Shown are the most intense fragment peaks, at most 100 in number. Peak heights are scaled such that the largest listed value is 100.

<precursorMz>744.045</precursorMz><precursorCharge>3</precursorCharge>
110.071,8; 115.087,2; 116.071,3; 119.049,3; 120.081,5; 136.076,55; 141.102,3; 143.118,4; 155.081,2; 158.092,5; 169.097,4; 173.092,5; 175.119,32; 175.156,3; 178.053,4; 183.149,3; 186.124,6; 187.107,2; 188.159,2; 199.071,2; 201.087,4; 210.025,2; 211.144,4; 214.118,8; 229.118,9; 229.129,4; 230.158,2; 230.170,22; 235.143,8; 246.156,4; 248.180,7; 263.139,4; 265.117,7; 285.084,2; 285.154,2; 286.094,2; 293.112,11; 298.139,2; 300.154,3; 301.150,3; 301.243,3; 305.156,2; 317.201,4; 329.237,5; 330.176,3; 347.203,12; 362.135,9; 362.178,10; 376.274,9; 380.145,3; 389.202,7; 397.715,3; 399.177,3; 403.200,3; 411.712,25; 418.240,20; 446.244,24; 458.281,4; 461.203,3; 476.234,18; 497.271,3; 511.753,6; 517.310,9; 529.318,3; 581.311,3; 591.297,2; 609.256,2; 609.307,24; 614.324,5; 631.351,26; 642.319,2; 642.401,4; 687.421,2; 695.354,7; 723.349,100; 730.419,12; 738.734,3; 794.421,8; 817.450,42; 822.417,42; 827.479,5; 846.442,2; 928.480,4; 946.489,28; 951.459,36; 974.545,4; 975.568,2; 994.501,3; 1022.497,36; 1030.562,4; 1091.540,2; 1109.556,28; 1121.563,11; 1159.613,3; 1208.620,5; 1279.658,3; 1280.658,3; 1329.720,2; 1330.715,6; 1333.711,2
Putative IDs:
1) (+229.16)-SEYNVEAVYESVNVATAR	99%
PTMs: a TMT 6/10/11-plex tag on the N-terminus | Share of listed intensity explained: 77% | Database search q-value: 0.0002 | Measured neutral mass: 2229.113 Da | Residues whose order the peaks leave open: none
Assignments: 136.076 [imm(Y)], 155.081 [internal-AT-H2O], 158.092 [y1-NH3], 169.097 [internal-SV-H2O], 173.092 [internal-AT], 175.119 [y1], 186.124 [internal-NV-CO], 187.107 [internal-SV], 201.087 [internal-EA], 214.118 [internal-NV], 229.118 [internal-VE], 229.129 [y2-NH3], 230.170 [whole tag], 235.143 [internal-VY-CO], 246.156 [y2], 263.139 [internal-VY], 265.117 [internal-EY-CO], 285.154 [internal-NVA], 293.112 [internal-EY], 300.154 [internal-VEA], 301.150 [internal-SVN], 317.201 [b1], 330.176 [y3-NH3], 347.203 [y3], 362.135 [internal-YES-H2O], 380.145 [internal-YES], 418.240 [y4], 446.244 [b2], 517.310 [y5], 581.311 [a3], 591.297 [b3-H2O], 609.307 [b3], 614.324 [y6-NH3], 631.351 [y6], 695.354 [a4], 723.349 [b4], 730.419 [y7], 794.421 [a5], 817.450 [y8], 822.417 [b5], 928.480 [y9-H2O], 946.489 [y9], 951.459 [b6], 994.501 [a7], 1022.497 [b7], 1091.540 [y10-H2O], 1109.556 [y10], 1121.563 [b8], 1208.620 [y11], 1279.658 [y12], 1280.658 [y12 isotope]

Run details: Proteins were cut into peptides with trypsin.